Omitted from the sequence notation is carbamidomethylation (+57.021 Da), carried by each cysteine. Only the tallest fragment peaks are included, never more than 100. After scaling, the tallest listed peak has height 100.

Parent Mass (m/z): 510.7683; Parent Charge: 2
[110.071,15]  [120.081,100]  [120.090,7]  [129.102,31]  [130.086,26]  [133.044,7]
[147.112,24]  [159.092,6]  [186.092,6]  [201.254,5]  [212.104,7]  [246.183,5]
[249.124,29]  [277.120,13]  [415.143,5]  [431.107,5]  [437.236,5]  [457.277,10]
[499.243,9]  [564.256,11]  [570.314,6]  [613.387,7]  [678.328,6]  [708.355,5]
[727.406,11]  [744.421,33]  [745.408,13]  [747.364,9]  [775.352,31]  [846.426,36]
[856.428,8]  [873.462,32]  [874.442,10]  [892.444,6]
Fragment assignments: 120.081 imm(F), 129.102 y1-H2O, 130.086 y1-NH3, 147.112 y1, 212.104 PN internal, 246.183 y2, 249.124 a2, 277.120 b2, 437.236 y7²⁺, 457.277 y4, 499.243 MRPN internal, 564.256 b4, 613.387 y5, 727.406 y6-NH3, 744.421 y6, 747.364 a6, 775.352 b6, 856.428 b7-H2O, 873.462 y7
Proposed peptide: FEMRPNVK (0.99)
Mods: none
Precursor error: -0.2 ppm
Cleavages seen: 6 of 7
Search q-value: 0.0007
Source protein: Atrial natriuretic peptide receptor 3 (NPR3, P17342)
Position in protein: 442-449
Taxon: Homo sapiens
Neutral mass: 1019.522 Da
Stretches of unproven order: P5-N6

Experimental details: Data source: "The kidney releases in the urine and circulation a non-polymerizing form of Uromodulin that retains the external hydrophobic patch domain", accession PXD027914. Origin (species): Homo sapiens. Conditions of this sample: material: urine; method: Orbitrap Exploris 480, FAIMS 3 compensation voltages, 180 min gradient. enzyme=trypsin. Dissociation method: HCD.